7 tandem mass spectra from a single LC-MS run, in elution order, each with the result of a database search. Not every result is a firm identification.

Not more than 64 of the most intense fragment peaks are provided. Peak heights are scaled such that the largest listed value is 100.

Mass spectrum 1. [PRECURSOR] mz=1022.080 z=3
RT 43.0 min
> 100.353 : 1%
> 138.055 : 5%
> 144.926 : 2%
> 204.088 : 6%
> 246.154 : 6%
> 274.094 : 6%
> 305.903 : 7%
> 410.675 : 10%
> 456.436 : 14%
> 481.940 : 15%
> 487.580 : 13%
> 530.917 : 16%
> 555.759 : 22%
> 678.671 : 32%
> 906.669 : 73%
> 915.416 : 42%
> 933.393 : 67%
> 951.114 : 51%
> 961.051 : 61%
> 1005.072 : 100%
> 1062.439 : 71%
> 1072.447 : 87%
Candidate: AREEAEEGAEGGQQGDEEEEGENEEEAR via the M+1 peak
Assignment confidence: weak, 60%
Other candidates: -
What each peak is: [(246.154, "y2"), (933.393, "y8"), (1062.439, "y9"), (1072.447, "b10")]

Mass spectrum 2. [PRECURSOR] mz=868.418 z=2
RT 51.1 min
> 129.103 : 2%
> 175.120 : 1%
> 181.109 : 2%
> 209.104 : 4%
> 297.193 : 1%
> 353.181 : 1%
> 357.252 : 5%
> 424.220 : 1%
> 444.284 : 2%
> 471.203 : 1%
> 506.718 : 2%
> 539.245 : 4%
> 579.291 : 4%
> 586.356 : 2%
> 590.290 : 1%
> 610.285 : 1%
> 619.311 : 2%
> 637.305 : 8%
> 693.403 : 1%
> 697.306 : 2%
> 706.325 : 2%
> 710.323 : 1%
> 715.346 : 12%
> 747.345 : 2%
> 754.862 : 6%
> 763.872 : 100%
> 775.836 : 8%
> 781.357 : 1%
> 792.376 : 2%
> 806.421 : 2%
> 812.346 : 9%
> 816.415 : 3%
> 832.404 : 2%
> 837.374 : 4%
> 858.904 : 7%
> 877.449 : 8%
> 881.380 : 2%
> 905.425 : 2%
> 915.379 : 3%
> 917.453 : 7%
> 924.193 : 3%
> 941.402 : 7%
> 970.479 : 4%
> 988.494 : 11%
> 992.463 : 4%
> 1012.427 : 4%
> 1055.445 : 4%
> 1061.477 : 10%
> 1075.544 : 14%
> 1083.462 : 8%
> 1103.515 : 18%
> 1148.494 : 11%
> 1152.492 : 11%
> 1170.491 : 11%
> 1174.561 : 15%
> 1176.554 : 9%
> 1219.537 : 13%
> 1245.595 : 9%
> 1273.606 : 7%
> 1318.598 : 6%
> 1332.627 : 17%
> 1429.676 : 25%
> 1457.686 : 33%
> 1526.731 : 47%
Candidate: HAPPSAADASDEAASPLK via the M+1 peak
Assignment confidence: very strong, 98%
Other candidates: -
Molecular formula: C73H115N21O28 | Calculated mass: 1733.8220 Da | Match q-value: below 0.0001 | Residues the ladder does not order: H1-A2, D11-E12, P16-K18
What each peak is: [(129.103, "y1-H2O"), (181.109, "a2"), (209.104, "b2"), (353.181, "internal APPS"), (357.252, "y3"), (424.220, "internal PPSAA"), (444.284, "y4"), (539.245, "internal PPSAAD"), (586.356, "y6"), (715.346, "y15++"), (747.345, "b8"), (754.862, "y16-H2O++"), (763.872, "y16++"), (858.904, "precursor-H2O++"), (905.425, "b10"), (917.453, "y9"), (970.479, "y10-H2O"), (988.494, "y10"), (1103.515, "y11"), (1174.561, "y12"), (1245.595, "y13"), (1332.627, "y14"), (1429.676, "y15"), (1526.731, "y16")]

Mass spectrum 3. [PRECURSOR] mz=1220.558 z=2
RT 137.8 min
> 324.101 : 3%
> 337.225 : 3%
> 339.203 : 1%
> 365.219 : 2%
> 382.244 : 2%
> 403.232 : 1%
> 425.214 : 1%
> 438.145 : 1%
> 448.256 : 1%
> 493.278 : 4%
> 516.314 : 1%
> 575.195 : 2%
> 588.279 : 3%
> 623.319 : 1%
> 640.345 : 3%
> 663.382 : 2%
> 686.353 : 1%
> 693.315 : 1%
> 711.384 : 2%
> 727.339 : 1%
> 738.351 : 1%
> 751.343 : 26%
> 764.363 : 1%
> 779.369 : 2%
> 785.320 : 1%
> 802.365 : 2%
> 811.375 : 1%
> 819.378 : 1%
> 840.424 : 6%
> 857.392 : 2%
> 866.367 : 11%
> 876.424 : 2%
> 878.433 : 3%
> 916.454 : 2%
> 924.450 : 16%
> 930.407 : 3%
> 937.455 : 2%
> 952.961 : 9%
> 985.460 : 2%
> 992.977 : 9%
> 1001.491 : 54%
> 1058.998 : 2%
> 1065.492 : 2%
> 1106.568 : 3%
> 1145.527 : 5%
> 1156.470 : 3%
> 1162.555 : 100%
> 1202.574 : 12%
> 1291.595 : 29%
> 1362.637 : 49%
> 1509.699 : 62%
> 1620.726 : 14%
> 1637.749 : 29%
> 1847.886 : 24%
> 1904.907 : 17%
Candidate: YC(cam)NPGPLQFAEPAKDYYYSR via the M+1 peak
Assignment confidence: very strong, 99%
Other candidates: -
Molecular formula: C112H155N27O33S | Calculated mass: 2438.1001 Da | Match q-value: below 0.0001 | Residues the ladder does not order: Y1-C2, P6-L7, A13-K14, Y18-R20
What each peak is: [(324.101, "b2"), (339.203, "internal PLQ"), (365.219, "internal PGPL"), (425.214, "y3"), (438.145, "b3"), (493.278, "internal PGPLQ"), (575.195, "b5-NH3"), (588.279, "y4"), (640.345, "internal PGPLQF"), (686.353, "internal PLQFAE"), (751.343, "y5"), (785.320, "b7-NH3"), (802.365, "b7"), (819.378, "y13++"), (866.367, "y6"), (924.450, "y15++"), (930.407, "b8"), (952.961, "y16++"), (992.977, "y17-NH3++"), (1001.491, "y17++"), (1065.492, "y8"), (1145.527, "y9-NH3"), (1162.555, "y9"), (1291.595, "y10"), (1362.637, "y11"), (1509.699, "y12"), (1620.726, "y13-NH3"), (1637.749, "y13"), (1847.886, "y15"), (1904.907, "y16")]

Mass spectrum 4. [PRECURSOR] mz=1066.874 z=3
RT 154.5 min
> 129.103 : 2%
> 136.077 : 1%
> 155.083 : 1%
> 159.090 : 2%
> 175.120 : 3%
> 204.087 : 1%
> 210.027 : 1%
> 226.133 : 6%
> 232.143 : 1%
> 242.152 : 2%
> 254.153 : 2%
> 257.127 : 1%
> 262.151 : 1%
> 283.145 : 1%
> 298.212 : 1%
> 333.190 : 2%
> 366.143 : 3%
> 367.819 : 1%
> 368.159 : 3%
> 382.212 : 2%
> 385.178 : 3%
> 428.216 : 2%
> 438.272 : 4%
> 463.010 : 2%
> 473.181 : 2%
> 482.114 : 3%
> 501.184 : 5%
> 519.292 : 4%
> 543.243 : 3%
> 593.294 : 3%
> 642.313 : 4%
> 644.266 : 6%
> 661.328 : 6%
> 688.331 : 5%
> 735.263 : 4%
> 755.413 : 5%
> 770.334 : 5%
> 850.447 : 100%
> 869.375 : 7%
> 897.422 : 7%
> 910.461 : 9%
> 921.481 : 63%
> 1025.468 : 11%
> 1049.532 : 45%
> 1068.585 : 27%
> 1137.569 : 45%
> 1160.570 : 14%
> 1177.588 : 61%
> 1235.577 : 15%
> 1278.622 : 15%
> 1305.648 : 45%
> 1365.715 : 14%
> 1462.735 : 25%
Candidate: IAPGVPTEGVC(cam)PQGVSWGVQQQAPAYSVASR via the M+2 peak
Assignment confidence: strong, 90%
Other candidates: -
Molecular formula: C140H218N40O44S | Calculated mass: 3195.5771 Da | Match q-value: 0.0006 | Residues the ladder does not order: I1-V5, P6-V15, S16-V19, P24-Y26, S27-V28
What each peak is: [(136.077, "immonium Y"), (155.083, "internal PG"), (159.090, "immonium W"), (175.120, "y1"), (254.153, "internal PGV"), (257.127, "internal QQ"), (262.151, "y2"), (333.190, "y3"), (382.212, "internal PQGV"), (438.272, "b5"), (519.292, "y5"), (850.447, "y8"), (921.481, "y9"), (1049.532, "y10"), (1160.570, "b12-H2O"), (1177.588, "y11"), (1305.648, "y12"), (1462.735, "b15")]

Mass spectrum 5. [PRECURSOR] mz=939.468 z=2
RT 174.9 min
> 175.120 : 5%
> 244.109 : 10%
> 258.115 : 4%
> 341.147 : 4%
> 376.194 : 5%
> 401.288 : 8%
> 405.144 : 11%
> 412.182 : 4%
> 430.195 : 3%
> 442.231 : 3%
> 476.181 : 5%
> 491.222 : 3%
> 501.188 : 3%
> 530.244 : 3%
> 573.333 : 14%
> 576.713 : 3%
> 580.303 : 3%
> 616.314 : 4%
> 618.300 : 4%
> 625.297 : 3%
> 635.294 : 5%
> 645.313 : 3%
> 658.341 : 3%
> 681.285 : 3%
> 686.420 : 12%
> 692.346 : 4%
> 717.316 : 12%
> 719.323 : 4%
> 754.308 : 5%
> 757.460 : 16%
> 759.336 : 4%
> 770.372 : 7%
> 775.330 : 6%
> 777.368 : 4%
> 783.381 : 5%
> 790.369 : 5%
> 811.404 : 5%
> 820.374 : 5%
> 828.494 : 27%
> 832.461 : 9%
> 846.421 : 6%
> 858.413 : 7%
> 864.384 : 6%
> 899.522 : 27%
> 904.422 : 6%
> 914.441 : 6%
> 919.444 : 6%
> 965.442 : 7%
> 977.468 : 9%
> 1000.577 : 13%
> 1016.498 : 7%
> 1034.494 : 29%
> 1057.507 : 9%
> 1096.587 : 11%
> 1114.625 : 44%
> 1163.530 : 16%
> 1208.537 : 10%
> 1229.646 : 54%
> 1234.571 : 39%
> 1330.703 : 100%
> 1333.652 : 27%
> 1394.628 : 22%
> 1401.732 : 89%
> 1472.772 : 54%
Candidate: M(ox)EQAATDNTAAALGDLLR via the M+1 peak
Assignment confidence: very strong, 99%
Other candidates: -
Molecular formula: C76H129N23O30S | Calculated mass: 1875.8996 Da | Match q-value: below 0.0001 | Residues the ladder does not order: M1-Q3, G14-D15
What each peak is: [(175.120, "y1"), (341.147, "b3-CH4SO"), (401.288, "y3"), (405.144, "b3"), (412.182, "b4-CH4SO"), (476.181, "b4"), (573.333, "y5"), (686.420, "y6"), (757.460, "y7"), (828.494, "y8"), (899.522, "y9"), (1000.577, "y10"), (1114.625, "y11"), (1229.646, "y12"), (1330.703, "y13"), (1401.732, "y14"), (1472.772, "y15")]

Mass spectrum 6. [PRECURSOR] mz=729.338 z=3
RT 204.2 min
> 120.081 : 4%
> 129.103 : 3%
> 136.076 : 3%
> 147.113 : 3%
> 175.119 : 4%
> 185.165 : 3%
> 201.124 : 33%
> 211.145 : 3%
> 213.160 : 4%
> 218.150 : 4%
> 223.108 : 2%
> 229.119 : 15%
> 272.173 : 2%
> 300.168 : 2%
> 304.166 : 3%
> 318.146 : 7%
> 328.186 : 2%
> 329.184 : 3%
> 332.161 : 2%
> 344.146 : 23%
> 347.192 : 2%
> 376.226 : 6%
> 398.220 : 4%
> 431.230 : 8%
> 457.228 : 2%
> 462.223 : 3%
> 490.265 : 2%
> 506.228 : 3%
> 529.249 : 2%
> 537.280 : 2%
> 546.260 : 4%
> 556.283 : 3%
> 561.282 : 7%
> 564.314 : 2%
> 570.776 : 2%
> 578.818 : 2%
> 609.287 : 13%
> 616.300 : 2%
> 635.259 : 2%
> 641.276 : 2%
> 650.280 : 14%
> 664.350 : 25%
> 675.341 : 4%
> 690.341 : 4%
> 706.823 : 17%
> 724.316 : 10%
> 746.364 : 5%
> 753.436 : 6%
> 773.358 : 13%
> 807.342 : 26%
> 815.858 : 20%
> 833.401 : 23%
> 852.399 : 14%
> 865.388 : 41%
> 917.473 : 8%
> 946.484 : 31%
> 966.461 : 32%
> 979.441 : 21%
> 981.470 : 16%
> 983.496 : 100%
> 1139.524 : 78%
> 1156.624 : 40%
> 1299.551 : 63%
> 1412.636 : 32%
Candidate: DLDLVW(diox)LC(cam)GTEKDFDEAK
Assignment confidence: strong, 90%
Other candidates: -
Molecular formula: C95H144N22O35S | Calculated mass: 2184.9885 Da | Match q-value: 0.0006 | Residues the ladder does not order: D1-L2, G9-K12
What each peak is: [(120.081, "immonium F"), (129.103, "y1-H2O"), (147.113, "y1"), (185.165, "internal LV-CO"), (201.124, "a2"), (213.160, "internal LV"), (218.150, "y2"), (229.119, "b2"), (304.166, "internal W(diox)L-CO"), (318.146, "internal VW(diox)"), (328.186, "internal DLV"), (329.184, "y3-H2O"), (332.161, "internal W(diox)L"), (344.146, "b3"), (347.192, "y3"), (431.230, "internal LVW(diox)"), (457.228, "b4"), (462.223, "y4"), (506.228, "internal KDFD"), (546.260, "internal DLVW(diox)"), (609.287, "y5"), (641.276, "y11-H2O++"), (650.280, "y11++"), (706.823, "y12++"), (724.316, "y6"), (807.342, "y13-NH3++"), (815.858, "y13++"), (865.388, "y14++"), (979.441, "y16++"), (1139.524, "y10"), (1299.551, "y11"), (1412.636, "y12")]

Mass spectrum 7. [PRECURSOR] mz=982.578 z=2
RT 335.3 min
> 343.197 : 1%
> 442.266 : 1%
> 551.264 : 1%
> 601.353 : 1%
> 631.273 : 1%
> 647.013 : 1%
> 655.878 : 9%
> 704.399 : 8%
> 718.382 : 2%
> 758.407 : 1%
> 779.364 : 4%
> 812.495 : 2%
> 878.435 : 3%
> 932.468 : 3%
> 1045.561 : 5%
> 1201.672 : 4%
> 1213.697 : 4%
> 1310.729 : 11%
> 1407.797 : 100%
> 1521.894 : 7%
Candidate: LSAAVLPPPVSLVASALGSGR via the M+2 peak
Assignment confidence: strong, 90%
Other candidates: -
Molecular formula: C88H152N24O26 | Calculated mass: 1961.1310 Da | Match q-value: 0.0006 | Residues the ladder does not order: L1-A4, P9-V13, A14-R21
What each peak is: [(343.197, "b4"), (442.266, "b5"), (655.878, "y14++"), (704.399, "y15++"), (718.382, "y8"), (1213.697, "y13"), (1310.729, "y14"), (1407.797, "y15")]

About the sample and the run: Organisms in this study: Homo sapiens and Toxoplasma gondii RH. Sample details: strain: RH AP2XII-1 mAID / AP2XI-2 mAID; material: infected human foreskin fibroblast cells; genotype: AP2XII-1 and AP2XI-2 conditional double knockdown (auxin-inducible degron); treatment: indole-3-acetic acid (AP2 depletion); time: 48 h; medium: DMEM with 10% fetal bovine serum. Digestion of the proteins employed trypsin. The mass spectrometer used for acquisition was Q Exactive HF.